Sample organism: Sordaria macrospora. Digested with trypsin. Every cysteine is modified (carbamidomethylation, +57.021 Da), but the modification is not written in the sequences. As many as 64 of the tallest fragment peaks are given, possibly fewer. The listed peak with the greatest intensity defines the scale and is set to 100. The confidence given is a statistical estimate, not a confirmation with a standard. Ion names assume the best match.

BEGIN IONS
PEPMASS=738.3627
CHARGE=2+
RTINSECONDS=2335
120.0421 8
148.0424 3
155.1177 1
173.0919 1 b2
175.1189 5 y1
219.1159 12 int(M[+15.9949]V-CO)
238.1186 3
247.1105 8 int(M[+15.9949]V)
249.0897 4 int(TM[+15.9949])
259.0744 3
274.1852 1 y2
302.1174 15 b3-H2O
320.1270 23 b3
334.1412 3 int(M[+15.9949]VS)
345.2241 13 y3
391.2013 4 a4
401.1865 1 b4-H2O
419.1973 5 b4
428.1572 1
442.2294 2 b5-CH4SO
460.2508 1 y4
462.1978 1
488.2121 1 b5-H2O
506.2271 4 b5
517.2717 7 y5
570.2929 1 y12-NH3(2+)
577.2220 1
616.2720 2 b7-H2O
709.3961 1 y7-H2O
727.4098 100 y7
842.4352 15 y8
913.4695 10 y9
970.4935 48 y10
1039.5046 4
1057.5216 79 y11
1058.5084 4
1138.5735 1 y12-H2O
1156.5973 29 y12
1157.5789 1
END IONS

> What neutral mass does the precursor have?
From (m/z − 1.00728) × 2 we get 1474.711 Da.

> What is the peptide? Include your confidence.
ATM[+15.9949]VSGADPLGDAVR
P(correct): 99%